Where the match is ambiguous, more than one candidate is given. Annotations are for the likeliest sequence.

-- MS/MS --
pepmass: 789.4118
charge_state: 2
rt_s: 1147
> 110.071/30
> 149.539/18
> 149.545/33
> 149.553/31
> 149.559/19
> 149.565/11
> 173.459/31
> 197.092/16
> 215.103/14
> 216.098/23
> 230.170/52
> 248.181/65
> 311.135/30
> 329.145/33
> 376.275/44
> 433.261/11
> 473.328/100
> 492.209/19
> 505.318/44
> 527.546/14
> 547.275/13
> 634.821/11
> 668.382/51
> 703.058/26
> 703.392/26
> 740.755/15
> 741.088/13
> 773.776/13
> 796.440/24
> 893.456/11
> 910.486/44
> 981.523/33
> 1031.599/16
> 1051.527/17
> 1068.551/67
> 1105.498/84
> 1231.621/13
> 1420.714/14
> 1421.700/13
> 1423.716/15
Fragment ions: no ion series assigned
Sequence: not identified

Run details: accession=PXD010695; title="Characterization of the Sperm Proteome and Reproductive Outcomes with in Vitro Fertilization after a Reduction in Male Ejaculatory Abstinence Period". The sample was taken from Homo sapiens. Proteolytic enzyme: trypsin. The instrument was Orbitrap Fusion, and the fragmentation method was HCD.